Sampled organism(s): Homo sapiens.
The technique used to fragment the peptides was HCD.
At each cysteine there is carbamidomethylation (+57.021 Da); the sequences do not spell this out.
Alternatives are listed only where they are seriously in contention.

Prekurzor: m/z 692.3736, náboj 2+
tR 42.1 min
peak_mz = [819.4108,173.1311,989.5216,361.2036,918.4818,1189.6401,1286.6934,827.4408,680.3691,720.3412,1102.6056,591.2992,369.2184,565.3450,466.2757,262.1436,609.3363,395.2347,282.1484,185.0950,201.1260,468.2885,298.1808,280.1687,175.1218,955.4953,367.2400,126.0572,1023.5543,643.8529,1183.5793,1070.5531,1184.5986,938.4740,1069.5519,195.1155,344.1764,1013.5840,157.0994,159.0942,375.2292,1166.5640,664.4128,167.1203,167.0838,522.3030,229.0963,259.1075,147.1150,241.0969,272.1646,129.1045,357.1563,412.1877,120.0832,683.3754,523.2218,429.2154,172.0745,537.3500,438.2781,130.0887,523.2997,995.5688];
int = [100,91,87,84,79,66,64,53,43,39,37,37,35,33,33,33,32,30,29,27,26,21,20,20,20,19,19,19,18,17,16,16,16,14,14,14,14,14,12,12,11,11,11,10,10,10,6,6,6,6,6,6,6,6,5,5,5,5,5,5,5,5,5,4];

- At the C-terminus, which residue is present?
  Arginine, i.e. R.

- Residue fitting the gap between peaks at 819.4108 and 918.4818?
  Difference 99.0710, in line with valine (V) (residue mass 99.0684).

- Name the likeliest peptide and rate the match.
  PPSLAVVETEWR
Confidence: near certain, 99%

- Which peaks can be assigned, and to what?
  175.1218 -> y_1; 361.2036 -> y_2; 591.2992 -> y_4; 720.3412 -> y_5; 819.4108 -> y_6; 918.4818 -> y_7; 989.5216 -> y_8; 1102.6056 -> y_9; 1189.6401 -> y_10; 1286.6934 -> y_11; 643.8529 -> y_11^2+; 195.1155 -> b_2; 282.1484 -> b_3; 395.2347 -> b_4; 466.2757 -> b_5; 565.3450 -> b_6; 664.4128 -> b_7; 1023.5543 -> b_10; 344.1764 -> y_2-NH3; 167.1203 -> a_2; 367.2400 -> a_4; 438.2781 -> a_5; 537.3500 -> a_6; 683.3754 -> precursor-H2O^2+; 157.0994 -> internal PS-CO; 167.0838 -> internal PS-H2O; 173.1311 -> internal SL-CO; 185.0950 -> internal PS; 201.1260 -> internal SL; 272.1646 -> internal SLA; 280.1687 -> internal PSL-H2O; 298.1808 -> internal PSL; 369.2184 -> internal PSLA; 468.2885 -> internal PSLAV; 159.0942 -> Imm-W

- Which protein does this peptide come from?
  Dematin (DMTN, Q08495), residues 195 to 206.